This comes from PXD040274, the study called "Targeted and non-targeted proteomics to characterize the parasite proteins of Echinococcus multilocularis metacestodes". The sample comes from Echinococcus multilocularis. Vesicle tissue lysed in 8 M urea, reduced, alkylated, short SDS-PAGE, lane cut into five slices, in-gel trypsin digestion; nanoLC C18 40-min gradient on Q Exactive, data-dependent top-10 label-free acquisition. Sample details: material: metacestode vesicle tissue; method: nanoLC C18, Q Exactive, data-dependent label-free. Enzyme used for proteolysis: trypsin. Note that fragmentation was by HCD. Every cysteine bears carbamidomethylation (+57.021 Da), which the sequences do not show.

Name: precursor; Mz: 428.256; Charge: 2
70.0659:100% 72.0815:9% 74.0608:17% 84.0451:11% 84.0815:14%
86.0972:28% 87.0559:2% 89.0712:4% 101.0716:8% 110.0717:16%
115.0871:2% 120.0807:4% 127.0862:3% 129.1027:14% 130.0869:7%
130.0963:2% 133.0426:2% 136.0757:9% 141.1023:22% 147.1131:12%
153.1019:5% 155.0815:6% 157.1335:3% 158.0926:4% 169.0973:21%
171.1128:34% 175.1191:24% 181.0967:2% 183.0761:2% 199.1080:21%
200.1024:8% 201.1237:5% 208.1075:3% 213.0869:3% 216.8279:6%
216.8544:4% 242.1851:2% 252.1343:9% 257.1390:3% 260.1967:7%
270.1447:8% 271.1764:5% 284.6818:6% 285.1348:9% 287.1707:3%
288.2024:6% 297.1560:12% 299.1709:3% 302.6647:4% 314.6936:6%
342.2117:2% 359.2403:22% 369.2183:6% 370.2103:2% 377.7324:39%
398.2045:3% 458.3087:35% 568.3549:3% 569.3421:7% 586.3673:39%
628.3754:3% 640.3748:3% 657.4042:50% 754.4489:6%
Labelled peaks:
- 175.1191: y1 +R
- 288.2024: y2 +I
- 359.2403: y3 +A
- 458.3087: y4 +V
- 586.3673: y5 +Q
- 657.4042: y6 +A
- 377.7324: y7²⁺ +P
- 199.1080: b2 +TP
- 270.1447: b3 +A
- 398.2045: b4 +Q
- 158.0926: y1-NH3
- 271.1764: y2-NH3
- 342.2117: y3-NH3
- 569.3421: y5-NH3
- 640.3748: y6-NH3
- 369.2183: y7-NH3²⁺
- 181.0967: b2-H2O
- 252.1343: b3-H2O
- 74.0608: a1
- 171.1128: a2
- 370.2103: a4
- 141.1023: int. PA-CO
- 169.0973: int. PA
- 200.1024: int. AQ
- 297.1560: int. PAQ
- 299.1709: int. AQV
- 70.0659: imm(P)
- 72.0815: imm(V)
- 84.0451: imm(Q-NH3)
- 86.0972: imm(L/I)
- 101.0716: imm(Q)
Candidate: TPAQVAIR
Match confidence: near certain
PTMs: none | Elemental formula: C37H66N12O11 | Theoretical neutral mass: 854.4974 Da | Matched intensity: 76% | Bonds covered: 7 of 7 | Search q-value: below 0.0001 | Precursor neutral mass: 854.497 Da | Order taken from the database: none